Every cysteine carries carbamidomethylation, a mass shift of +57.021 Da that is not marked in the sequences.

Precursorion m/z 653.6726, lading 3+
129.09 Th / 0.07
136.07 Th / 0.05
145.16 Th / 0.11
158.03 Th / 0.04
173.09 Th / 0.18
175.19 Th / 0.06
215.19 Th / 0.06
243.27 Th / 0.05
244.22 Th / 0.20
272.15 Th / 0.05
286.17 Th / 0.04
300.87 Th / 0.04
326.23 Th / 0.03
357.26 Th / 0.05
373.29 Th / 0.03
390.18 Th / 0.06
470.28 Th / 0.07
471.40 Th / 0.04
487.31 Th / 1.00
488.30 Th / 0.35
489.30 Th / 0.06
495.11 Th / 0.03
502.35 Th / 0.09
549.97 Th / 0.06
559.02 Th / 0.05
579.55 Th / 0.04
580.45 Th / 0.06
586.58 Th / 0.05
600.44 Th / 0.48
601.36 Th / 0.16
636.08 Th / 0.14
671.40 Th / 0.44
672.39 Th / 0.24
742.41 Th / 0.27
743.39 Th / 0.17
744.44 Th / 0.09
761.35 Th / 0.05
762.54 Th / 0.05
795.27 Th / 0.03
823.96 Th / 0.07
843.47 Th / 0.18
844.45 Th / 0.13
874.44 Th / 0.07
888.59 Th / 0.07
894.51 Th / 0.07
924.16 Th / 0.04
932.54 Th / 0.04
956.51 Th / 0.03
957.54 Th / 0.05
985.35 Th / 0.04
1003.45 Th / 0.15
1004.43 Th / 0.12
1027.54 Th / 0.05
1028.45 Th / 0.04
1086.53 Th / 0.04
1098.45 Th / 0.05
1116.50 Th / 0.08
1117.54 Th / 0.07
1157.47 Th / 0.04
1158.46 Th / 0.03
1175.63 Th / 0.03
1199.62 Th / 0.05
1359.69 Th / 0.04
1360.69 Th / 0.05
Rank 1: ATN[Deamidated]SEKEIELTAALPSQR (95%)
Modified residues: deamidation on N3; Calculated mass: 1957.9956 Da; Precursor mass error: +0.2 ppm; Intensity explained: 71%; Bonds covered: 11 of 17; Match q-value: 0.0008; Precursor neutral mass: 1957.996 Da; Stretches of unproven order: A1-T2, N3-E7, S16-Q17
What each peak is:
129.09 Th / 0.07 "?"
136.07 Th / 0.05 "?"
145.16 Th / 0.11 "a2"
158.03 Th / 0.04 "?"
173.09 Th / 0.18 "b2"
175.19 Th / 0.06 "y1"
215.19 Th / 0.06 "?"
243.27 Th / 0.05 "?"
244.22 Th / 0.20 "y4++"
272.15 Th / 0.05 "?"
286.17 Th / 0.04 "y2-NH3"
300.87 Th / 0.04 "y5++"
326.23 Th / 0.03 "?"
357.26 Th / 0.05 "?"
373.29 Th / 0.03 "?"
390.18 Th / 0.06 "y3"
470.28 Th / 0.07 "?"
471.40 Th / 0.04 "?"
487.31 Th / 1.00 "y4"
488.30 Th / 0.35 "y4 isotope"
489.30 Th / 0.06 "?"
495.11 Th / 0.03 "?"
502.35 Th / 0.09 "b9++"
549.97 Th / 0.06 "?"
559.02 Th / 0.05 "b10++"
579.55 Th / 0.04 "?"
580.45 Th / 0.06 "?"
586.58 Th / 0.05 "?"
600.44 Th / 0.48 "y5"
601.36 Th / 0.16 "y5 isotope"
636.08 Th / 0.14 "b12-H2O++"
671.40 Th / 0.44 "y6"
672.39 Th / 0.24 "y6 isotope"
742.41 Th / 0.27 "y7"
743.39 Th / 0.17 "?"
744.44 Th / 0.09 "?"
761.35 Th / 0.05 "b7"
762.54 Th / 0.05 "?"
795.27 Th / 0.03 "?"
823.96 Th / 0.07 "?"
843.47 Th / 0.18 "y8"
844.45 Th / 0.13 "y8 isotope"
874.44 Th / 0.07 "b8"
888.59 Th / 0.07 "?"
894.51 Th / 0.07 "?"
924.16 Th / 0.04 "?"
932.54 Th / 0.04 "?"
956.51 Th / 0.03 "y9"
957.54 Th / 0.05 "?"
985.35 Th / 0.04 "?"
1003.45 Th / 0.15 "b9"
1004.43 Th / 0.12 "b9 isotope"
1027.54 Th / 0.05 "?"
1028.45 Th / 0.04 "?"
1086.53 Th / 0.04 "?"
1098.45 Th / 0.05 "?"
1116.50 Th / 0.08 "b10"
1117.54 Th / 0.07 "?"
1157.47 Th / 0.04 "?"
1158.46 Th / 0.03 "?"
1175.63 Th / 0.03 "?"
1199.62 Th / 0.05 "b11-H2O"
1359.69 Th / 0.04 "b13"
1360.69 Th / 0.05 "?"

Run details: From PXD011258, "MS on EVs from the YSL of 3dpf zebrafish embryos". The sample under study is from Danio rerio. Experimental condition: material: extracellular vesicles. The sample was digested using trypsin. Data were collected with HCD fragmentation on LTQ Orbitrap. MS2 resolution: low (0.5 m/z tolerance).